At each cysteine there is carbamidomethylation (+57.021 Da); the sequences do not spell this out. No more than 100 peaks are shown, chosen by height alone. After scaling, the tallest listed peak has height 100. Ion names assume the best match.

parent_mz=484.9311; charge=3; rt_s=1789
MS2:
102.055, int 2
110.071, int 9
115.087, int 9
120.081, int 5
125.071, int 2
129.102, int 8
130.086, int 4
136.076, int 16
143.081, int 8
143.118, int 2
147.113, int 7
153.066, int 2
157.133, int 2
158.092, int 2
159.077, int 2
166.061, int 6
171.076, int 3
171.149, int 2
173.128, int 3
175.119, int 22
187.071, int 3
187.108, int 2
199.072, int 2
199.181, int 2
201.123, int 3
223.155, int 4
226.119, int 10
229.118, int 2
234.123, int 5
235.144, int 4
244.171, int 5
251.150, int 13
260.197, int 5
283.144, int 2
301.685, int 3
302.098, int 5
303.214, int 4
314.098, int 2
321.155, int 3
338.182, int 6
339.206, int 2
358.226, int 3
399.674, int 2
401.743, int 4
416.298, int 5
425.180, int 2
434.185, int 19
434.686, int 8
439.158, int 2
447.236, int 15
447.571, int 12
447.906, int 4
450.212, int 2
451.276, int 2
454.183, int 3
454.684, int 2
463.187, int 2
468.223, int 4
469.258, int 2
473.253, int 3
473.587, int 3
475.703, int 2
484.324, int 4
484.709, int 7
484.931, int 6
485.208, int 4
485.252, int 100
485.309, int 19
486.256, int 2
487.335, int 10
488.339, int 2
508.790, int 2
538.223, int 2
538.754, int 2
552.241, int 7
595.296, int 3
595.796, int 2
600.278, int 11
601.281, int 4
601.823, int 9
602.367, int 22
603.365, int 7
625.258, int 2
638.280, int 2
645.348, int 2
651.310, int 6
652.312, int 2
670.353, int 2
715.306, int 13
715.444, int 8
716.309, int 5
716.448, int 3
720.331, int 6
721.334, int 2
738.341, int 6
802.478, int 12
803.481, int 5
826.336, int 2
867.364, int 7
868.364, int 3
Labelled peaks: y1 +R (175.12), y2 +K (303.21), y3 +L (416.30), y4 +A (487.34), y4++ (244.17), y5 +D (602.37), y5++ (301.69), y6 +L (715.44), y6++ (358.23), y7 +S (802.48), y7++ (401.74), y8++ +V (451.28), y9++ +D (508.79), y11++ +GE (601.82), y12++ +H (670.35), y12+++ (447.24), b2 +LH (251.15), b5 +GED (552.24), b6 +V (651.31), b7 +S (738.34), y1-NH3 (158.09), b7-H2O (720.33), a2 (223.16), parent+++ (484.93), int. GED (302.10), int. HGED (439.16), immonium E (102.06), immonium H (110.07), y12+++ isotope (447.57), y12+++ 2nd isotope (447.91), y4 isotope (488.34), y5 isotope (603.37), b6 isotope (652.31), y6 isotope (716.45), b7-H2O isotope (721.33), y7 isotope (803.48)
Candidates, best first:
- LHGEDVSLDALKR [99%]
Mods: none; Elemental formula: C62H105N19O21; Bond coverage: 11 of 12; Measured neutral mass: 1451.771 Da

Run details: Enzymatic digestion was performed using trypsin. Fragment spectra were generated by HCD and measured on Orbitrap Exploris 480.